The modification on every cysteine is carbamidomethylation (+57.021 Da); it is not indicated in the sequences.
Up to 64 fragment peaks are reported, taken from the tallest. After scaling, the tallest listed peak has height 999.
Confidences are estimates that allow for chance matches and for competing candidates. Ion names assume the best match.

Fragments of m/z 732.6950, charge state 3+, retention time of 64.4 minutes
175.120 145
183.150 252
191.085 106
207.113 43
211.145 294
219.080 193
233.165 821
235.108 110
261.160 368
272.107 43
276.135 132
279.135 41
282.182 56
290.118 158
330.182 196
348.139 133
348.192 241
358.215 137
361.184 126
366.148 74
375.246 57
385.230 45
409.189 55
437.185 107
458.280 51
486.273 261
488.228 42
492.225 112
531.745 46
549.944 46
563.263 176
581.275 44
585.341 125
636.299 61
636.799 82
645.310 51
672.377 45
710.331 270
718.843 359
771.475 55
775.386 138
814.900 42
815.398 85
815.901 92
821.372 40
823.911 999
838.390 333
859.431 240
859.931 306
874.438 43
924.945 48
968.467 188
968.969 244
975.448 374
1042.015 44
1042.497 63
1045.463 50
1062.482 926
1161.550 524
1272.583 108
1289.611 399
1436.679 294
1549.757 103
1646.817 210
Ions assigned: 175.120 y1 +R, 361.184 y3 +GE, 492.225 y4 +M, 563.263 y5 +A, 710.331 y6 +F, 838.390 y7 +Q, 975.448 y8 +H, 488.228 y8^2+, 1062.482 y9 +S, 531.745 y9^2+, 1161.550 y10 +V, 581.275 y10^2+, 1289.611 y11 +Q, 645.310 y11^2+, 1436.679 y12 +F, 718.843 y12^2+, 1549.757 y13 +L, 775.386 y13^2+, 1646.817 y14 +P, 823.911 y14^2+, 859.431 y15^2+ +A, 924.945 y16^2+ +M, 968.467 y17^2+ +S, 261.160 b2 +IF, 348.192 b3 +S, 1045.463 y9-NH3, 1272.583 y11-NH3, 636.299 y11-H2O^2+, 636.799 y11-NH3^2+, 814.900 y14-H2O^2+, 815.398 y14-NH3^2+, 330.182 b3-H2O, 233.165 a2, 183.150 internal PL-CO, 191.085 internal SM-CO, 207.113 internal FS-CO, 211.145 internal PL, 219.080 internal SM, 235.108 internal FS, 272.107 internal SMA-H2O, 276.135 internal FQ, 282.182 internal APL, 290.118 internal SMA, 348.139 internal FSM-H2O, 358.215 internal PLF, 366.148 internal FSM, 437.185 internal FSMA, 486.273 internal PLFQ, 585.341 internal PLFQV, 672.377 internal PLFQVS, 815.901 y14-NH3^2+ 13C, 859.931 y15^2+ 13C, 968.969 y17^2+ 13C
Assignment: IFSMAPLFQVSHQFAMGER (0.99)
Chemical formula: C100H150N26O26S2; Calculated monoisotopic mass: 2195.0656 Da; Explained intensity: 95%; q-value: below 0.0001; Protein match: Translocase of outer membrane 40 kDa subunit (FUG_LOCUS421448, A0A2H3HET7); Taxon: Gibberella zeae; Measured neutral mass: 2195.063 Da; Residues whose order the peaks leave open: I1-F2, G17-E18

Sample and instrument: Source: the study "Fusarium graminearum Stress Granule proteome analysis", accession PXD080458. The specimen is from Fusarium graminearum. Sample details: extract: stress granule-enriched fraction. Digestion enzyme: trypsin. Spectrometer: Q Exactive.